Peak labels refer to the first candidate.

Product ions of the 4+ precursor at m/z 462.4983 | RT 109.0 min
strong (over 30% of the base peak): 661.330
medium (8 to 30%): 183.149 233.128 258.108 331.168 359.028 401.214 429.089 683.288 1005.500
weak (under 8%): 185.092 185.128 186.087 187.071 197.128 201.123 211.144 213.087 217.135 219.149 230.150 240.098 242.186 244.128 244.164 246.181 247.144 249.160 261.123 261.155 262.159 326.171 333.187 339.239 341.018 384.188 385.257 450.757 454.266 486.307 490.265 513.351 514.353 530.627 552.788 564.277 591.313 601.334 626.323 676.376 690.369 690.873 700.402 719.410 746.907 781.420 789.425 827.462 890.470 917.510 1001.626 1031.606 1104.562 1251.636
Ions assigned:
  401.214 y3+
  564.277 y4+
  661.330 y5+
  331.168 y5++
  789.425 y6+
  890.470 y7+
  1005.500 y8+
  1104.562 y9+
  552.788 y9++
  1251.636 y10+
  626.323 y10++
  690.369 y11++
  746.907 y12++
  530.627 y13+++
  258.108 b3+
  384.188 y3-NH3+
  240.098 b3-H2O+
  183.149 internal PL-CO
  185.092 internal DP-CO
  187.071 internal AD
  211.144 internal PL
  213.087 internal DP
  219.149 internal FV-CO
  230.150 internal TK
  233.128 internal PY-CO
  242.186 internal LK
  247.144 internal FV
  261.123 internal PY
  326.171 internal DPL
  339.239 internal PLK
  454.266 internal DPLK
  486.307 internal PLKF
  490.265 internal KFVD
  700.402 internal PLKFVD
  690.873 y11++ 13C
Potential peptides:
#1 AADPLKFVDTKPYPER | 99%
Modified residues: none
Chemical formula: C85H131N21O25
Calculated mass: 1845.9625 Da
Backbone bonds with an ion: 11 of 15
Protein match: Acetyl-coenzyme A carboxylase carboxyl transferase subunit beta (accD, Q8KC71)
Location: 79-94
Species: Chlorobaculum tepidum
Neutral mass: 1845.964 Da

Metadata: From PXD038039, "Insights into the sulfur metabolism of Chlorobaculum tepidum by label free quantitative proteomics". Sample origin: Chlorobaculum tepidum TLS. The sample: material: whole cell lysate; time: 40 hours post incubation. Proteins were subjected to digestion with trypsin. Precursors were fragmented using HCD.